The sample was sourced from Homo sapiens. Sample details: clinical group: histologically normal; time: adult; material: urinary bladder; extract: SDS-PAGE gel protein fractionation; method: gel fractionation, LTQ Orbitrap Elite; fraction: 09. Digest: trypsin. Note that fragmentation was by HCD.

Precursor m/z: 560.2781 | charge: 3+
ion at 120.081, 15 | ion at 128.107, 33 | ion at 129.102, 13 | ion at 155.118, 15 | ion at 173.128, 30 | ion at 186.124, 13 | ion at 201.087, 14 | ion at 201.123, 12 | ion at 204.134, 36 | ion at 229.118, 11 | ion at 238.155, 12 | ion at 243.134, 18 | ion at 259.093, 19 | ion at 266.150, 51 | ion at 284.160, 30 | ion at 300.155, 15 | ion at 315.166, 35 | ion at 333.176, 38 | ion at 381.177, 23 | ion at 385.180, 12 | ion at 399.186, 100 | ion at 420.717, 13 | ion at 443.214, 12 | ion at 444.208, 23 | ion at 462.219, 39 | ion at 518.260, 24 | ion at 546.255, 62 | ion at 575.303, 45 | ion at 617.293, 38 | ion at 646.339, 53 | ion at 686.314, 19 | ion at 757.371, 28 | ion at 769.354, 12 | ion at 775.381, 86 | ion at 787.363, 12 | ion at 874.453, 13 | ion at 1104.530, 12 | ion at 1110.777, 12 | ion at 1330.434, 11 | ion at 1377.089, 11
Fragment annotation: 120.081 imm F, 128.107 a1, 129.102 y1-H2O, 173.128 internal-TV-CO, 186.124 y2-H2O, 201.087 internal-EA, 201.123 internal-TV, 204.134 y2, 229.118 internal-VE, 243.134 internal-LE, 259.093 internal-EE, 266.150 b2-H2O, 284.160 b2, 300.155 internal-VEA, 315.166 y3-H2O, 333.176 y3, 381.177 b3-H2O, 399.186 b3, 443.214 internal-EALE, 444.208 y4-H2O, 462.219 y4, 518.260 a4, 546.255 b4, 575.303 y5, 617.293 b5, 646.339 y6, 686.314 b6-H2O, 757.371 y7-H2O, 775.381 y7, 787.363 b7-H2O, 874.453 y8
Top candidate: (+42.01)-LQDFASTVEALEEGK
Probability: 0.99
Other candidates: none
Modified residues: acetylation on the N-terminus
Formula: C73H115N17O28
Precursor mass error: +1.6 ppm
Share of listed intensity explained: 90%
Protein: Myosin-11 (MYH11, P35749)
Location: 1380-1394
Protein's organism: Homo sapiens
Stretches of unproven order: L1-Q2, S6-T7, G14-K15